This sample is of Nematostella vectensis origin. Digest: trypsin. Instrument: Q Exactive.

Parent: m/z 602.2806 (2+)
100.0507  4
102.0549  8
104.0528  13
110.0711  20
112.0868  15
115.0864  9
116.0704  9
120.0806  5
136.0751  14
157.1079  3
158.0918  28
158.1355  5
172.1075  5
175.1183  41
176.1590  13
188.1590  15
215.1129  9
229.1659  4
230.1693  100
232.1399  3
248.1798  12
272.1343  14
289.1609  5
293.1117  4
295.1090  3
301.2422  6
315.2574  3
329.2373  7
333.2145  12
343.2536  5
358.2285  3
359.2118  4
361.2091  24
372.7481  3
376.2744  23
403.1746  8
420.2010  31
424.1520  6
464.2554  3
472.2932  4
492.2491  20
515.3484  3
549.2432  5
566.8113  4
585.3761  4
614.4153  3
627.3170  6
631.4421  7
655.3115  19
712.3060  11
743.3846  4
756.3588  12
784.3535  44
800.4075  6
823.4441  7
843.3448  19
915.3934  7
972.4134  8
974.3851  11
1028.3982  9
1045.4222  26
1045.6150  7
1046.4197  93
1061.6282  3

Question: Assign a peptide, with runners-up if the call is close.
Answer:
1. (+229.16)-MMYEMGGR (99%)

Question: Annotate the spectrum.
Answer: imm(E) at 102.0549, imm(M) at 104.0528, imm(R-17) at 112.0868, imm(Y) at 136.0751, y1-18 at 157.1079, y1-17 at 158.0918, y1 at 175.1183, y2-17 at 215.1129, intact tag at 230.1693, y2 at 232.1399, y3-17 at 272.1343, y3 at 289.1609, YE internal at 293.1117, MY internal at 295.1090, a1 at 333.2145, b1 at 361.2091, y4-17 at 403.1746, y4 at 420.2010, MYE internal at 424.1520, a2 at 464.2554, b2 at 492.2491, y5 at 549.2432, a3 at 627.3170, b3 at 655.3115, y6 at 712.3060, a4 at 756.3588, b4 at 784.3535, y7 at 843.3448, b5 at 915.3934, b6 at 972.4134

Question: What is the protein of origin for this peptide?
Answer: Dipeptidase (NEMVEDRAFT_v1g171453, A7SK00), residues 173 to 180.

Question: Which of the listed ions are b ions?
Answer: b1, b2, b3, b4, b5 and b6.

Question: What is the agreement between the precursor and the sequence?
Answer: The error is +1.4 ppm relative to the theoretical m/z of 602.2797.

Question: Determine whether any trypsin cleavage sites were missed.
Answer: None present.